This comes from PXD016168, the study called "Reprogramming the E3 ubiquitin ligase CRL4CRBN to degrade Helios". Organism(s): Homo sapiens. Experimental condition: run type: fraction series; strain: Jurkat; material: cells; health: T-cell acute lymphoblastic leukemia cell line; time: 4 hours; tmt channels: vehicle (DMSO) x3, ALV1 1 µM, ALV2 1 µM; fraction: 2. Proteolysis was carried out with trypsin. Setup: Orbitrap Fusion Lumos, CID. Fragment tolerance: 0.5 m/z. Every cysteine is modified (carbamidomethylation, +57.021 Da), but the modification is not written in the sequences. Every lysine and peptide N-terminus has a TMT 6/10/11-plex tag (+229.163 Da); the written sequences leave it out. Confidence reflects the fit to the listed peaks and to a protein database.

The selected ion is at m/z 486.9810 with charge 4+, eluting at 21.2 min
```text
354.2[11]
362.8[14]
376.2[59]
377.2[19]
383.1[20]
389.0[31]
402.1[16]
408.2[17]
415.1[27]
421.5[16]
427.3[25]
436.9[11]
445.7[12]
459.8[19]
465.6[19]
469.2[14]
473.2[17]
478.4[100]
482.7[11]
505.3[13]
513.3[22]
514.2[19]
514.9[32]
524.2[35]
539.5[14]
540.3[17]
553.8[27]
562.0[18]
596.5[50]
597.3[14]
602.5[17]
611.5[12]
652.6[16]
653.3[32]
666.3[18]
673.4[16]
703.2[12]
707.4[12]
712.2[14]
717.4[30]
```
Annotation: 376.2 is y3 | 596.5 is b7^2 | 524.2 is b10^3 | 389.0 is y9^3 | 513.3 is y4 | 459.8 is b5^2 | 666.3 is b3 | 482.7 is prec-H2O^4
Possible identities:
1. FCEDHCILQHSNR (0.99)
Formula: C78[13C]4H126N25[15N]O25S2; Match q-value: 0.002; Measured neutral mass: 1943.895 Da; Order taken from the database: F1-E3, C6-I7, L8-Q9, S11-R13